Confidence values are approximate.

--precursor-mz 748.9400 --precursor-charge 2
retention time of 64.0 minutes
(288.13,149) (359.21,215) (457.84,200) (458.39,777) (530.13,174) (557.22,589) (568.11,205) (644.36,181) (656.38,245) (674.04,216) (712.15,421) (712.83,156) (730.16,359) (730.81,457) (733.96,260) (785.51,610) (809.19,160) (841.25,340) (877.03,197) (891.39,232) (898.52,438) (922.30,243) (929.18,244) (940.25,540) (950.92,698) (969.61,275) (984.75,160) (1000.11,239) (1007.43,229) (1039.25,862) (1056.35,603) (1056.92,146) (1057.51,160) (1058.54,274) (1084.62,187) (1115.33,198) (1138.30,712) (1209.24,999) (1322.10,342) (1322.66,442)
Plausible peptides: {"ADLLDAIEVVVALR": "99%"}
Mass error: +3.0 ppm
Backbone bonds with an ion: 10 of 13
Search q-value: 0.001
Protein match: Argininosuccinate lyase (argH, Q9HMQ3)
Position in protein: 121-134
Species: Halobacterium salinarum
Observed mass: 1495.865 Da
Residues whose order the peaks leave open: A1-L4
Assignments:
y2	288.13
y3	359.21
y4	458.39
y5	557.22
y6	656.38
b7	712.15
y7	785.51
b8	841.25
y8	898.52
b9-H2O	922.30
b9	940.25
y9	969.61
b10	1039.25
y10	1084.62
b11	1138.30
b13	1322.66

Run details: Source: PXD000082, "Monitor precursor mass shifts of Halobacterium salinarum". Species in the dataset: Halobacterium salinarum and Homo sapiens. Conditions of this sample: strain: NRC-1; material: gas vesicle-depleted cell lysate; medium: complex Halobacterium medium with trace metals (CM+). Digest: trypsin. Acquired on LTQ Orbitrap with CID. The fragment scans are low resolution (about ±0.5 m/z).